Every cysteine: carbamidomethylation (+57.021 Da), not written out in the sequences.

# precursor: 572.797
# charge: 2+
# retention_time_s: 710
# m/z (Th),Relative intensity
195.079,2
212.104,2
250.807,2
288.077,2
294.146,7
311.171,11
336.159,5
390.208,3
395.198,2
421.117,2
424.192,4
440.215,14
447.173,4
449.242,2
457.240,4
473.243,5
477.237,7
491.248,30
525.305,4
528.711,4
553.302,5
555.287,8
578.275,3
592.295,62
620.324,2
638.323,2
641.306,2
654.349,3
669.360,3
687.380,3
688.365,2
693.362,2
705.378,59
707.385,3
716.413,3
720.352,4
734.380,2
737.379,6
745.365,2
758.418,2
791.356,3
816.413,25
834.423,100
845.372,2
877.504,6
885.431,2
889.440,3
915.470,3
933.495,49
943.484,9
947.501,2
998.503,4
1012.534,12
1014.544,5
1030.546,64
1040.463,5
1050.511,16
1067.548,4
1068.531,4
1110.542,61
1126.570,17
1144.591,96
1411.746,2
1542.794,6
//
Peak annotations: 195.08 is b2-NH3 | 212.10 is b2 | 294.15 is b3-NH3 | 311.17 is b3 | 440.22 is b4 | 473.24 is y4-H2O | 491.25 is y4 | 525.31 is a5 | 553.30 is b5 | 592.30 is y5 | 654.35 is b6 | 705.38 is y6 | 737.38 is b7-H2O | 816.41 is y7-H2O | 834.42 is y7 | 933.50 is y8 | 1012.53 is y9-H2O | 1030.55 is y9 | 1144.59 is prec
What it could be:
- NPVELTTENK [99%]
PTMs: none; Chemical formula: C48H81N13O19; Monoisotopic mass: 1143.5772 Da; Backbone bonds with an ion: 6 of 9

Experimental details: Species of origin: Phytophthora nicotianae. Sample details: material: zoospore flagella membrane fraction; time: zoospore stage; medium: V8 liquid medium, then 2% water agar for 7 days, zoospores released in water; extract: membrane-enriched (Mem-PER), SDS-PAGE gel band in-gel tryptic digest. Proteins were proteolysed with trypsin. The experiment used timsTOF Pro as its mass spectrometer.